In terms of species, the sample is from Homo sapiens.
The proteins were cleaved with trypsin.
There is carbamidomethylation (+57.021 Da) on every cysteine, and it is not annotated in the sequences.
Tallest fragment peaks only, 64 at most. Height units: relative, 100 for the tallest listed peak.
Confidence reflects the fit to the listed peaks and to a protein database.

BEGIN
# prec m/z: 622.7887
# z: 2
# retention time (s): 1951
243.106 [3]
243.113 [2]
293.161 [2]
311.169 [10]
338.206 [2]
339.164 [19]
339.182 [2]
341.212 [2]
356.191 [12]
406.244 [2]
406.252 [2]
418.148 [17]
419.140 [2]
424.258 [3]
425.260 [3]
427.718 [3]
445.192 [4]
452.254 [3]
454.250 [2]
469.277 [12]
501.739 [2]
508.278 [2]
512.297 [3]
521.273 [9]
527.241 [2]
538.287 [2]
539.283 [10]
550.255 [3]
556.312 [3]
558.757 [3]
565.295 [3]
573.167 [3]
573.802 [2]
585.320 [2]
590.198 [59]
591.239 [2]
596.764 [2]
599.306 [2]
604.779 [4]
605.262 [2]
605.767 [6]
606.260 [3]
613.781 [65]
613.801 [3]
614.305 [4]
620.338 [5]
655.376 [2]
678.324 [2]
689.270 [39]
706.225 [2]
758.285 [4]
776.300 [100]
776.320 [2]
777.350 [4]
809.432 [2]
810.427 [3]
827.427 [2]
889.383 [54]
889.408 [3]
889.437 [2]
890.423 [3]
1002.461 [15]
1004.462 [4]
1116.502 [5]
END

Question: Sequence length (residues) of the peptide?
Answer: The peptide is 10 residues long.

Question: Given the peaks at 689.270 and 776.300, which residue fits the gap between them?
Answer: It works out to 87.030, which fits serine (S) (residue mass 87.032).

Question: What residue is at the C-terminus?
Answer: R (arginine).

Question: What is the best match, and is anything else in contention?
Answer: QNLLSVGDY(+79.97)R
Confidence: almost certain, 99%

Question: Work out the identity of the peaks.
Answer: y2+ at 418.148, y4+ at 590.198, y5+ at 689.270, y6+ at 776.300, y7+ at 889.383, y7++ at 445.192, y8+ at 1002.461, y8++ at 501.739, y9+ at 1116.502, y9++ at 558.757, b2+ at 243.106, b3+ at 356.191, b4+ at 469.277, b5+ at 556.312, b6+ at 655.376, b8+ at 827.427, y4-NH3+ at 573.167, y6-H2O+ at 758.285, y9-NH3++ at 550.255, b3-NH3+ at 339.164, b4-NH3+ at 452.254, b5-NH3+ at 539.283, parent-H3PO4++ at 573.802, parent-H2O++ at 613.781

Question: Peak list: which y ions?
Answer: y2, y4, y5, y6, y7, y8 and y9.

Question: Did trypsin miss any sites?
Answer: No, none.

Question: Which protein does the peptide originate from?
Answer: SWI/SNF-related matrix-associated actin-dependent regulator of chromatin subfamily A member 5 (SMARCA5, O60264), residues 133 to 142.